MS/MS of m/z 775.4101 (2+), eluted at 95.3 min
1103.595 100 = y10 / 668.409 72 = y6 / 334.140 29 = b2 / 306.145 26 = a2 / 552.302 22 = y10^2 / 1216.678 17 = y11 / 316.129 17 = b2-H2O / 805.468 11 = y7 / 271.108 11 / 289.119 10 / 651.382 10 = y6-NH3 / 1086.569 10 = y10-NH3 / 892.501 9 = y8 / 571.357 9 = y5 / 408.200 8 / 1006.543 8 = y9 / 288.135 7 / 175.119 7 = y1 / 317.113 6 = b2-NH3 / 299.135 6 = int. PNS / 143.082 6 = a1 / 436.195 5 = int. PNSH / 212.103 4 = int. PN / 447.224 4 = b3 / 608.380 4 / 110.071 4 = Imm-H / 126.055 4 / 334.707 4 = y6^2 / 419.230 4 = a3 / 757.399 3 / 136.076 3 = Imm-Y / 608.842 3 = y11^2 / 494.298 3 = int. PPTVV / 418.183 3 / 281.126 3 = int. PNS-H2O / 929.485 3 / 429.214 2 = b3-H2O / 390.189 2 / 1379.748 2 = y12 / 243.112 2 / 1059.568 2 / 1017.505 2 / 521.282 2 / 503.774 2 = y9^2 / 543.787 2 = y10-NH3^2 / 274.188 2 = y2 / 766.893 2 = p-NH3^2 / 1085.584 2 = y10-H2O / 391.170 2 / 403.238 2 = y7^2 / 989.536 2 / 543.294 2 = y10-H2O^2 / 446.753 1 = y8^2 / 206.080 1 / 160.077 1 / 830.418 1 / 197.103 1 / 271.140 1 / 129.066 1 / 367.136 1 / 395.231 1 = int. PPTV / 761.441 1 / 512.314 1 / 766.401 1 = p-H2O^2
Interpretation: (ac)-QYLPNSHPPTVVR
Posterior probability: 99%
Molecular formula: C70H108N20O20
Precursor error: +0.5 ppm
Cleavages seen: 10 of 12
Species: Homo sapiens
Precursor neutral mass: 1548.806 Da
Order taken from the database: P9-V11

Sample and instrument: Organism: Homo sapiens. The proteins were cleaved with trypsin. MS2 fragmentation method: HCD.